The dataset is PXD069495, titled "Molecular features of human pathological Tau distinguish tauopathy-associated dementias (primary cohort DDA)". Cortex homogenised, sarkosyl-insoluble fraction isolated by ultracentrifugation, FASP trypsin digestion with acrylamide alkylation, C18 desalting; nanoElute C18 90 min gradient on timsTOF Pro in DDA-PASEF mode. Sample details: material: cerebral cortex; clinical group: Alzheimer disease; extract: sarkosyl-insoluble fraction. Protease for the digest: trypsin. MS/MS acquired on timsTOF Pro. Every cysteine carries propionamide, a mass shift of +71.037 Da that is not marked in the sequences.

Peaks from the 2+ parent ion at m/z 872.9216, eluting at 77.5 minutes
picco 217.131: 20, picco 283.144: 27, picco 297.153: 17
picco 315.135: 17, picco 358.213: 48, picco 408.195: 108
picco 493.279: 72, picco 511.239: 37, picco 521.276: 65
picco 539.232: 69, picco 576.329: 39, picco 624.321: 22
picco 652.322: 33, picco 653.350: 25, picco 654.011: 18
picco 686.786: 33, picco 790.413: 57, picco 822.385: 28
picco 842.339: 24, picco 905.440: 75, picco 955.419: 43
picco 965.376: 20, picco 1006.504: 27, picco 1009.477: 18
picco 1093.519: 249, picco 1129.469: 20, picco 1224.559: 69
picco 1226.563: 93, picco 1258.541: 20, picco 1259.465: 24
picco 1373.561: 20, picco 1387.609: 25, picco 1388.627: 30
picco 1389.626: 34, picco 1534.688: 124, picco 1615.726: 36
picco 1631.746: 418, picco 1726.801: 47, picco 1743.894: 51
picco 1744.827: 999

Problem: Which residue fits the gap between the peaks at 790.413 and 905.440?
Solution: The match is aspartate (D): gap 115.027, residue mass 115.027.

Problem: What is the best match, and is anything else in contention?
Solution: IPFYMSTDCENLLK
ID confidence: 99%

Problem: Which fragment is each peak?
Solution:
358.213: b(3)
408.195: int. PFY
493.279: a(4)
521.276: b(4)
539.232: int. PFYM
624.321: a(5)
652.322: b(5)
790.413: y(6)
822.385: b(7)-H2O
905.440: y(7)
955.419: b(8)
1093.519: y(9)
1129.469: b(9)
1224.559: y(10)
1534.688: y(12)
1631.746: y(13)
1744.827: parent

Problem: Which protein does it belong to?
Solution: Serine/threonine-protein kinase MARK1 (MARK1, Q9P0L2), residues 276 to 289; it is shared, with other genes numbering 2.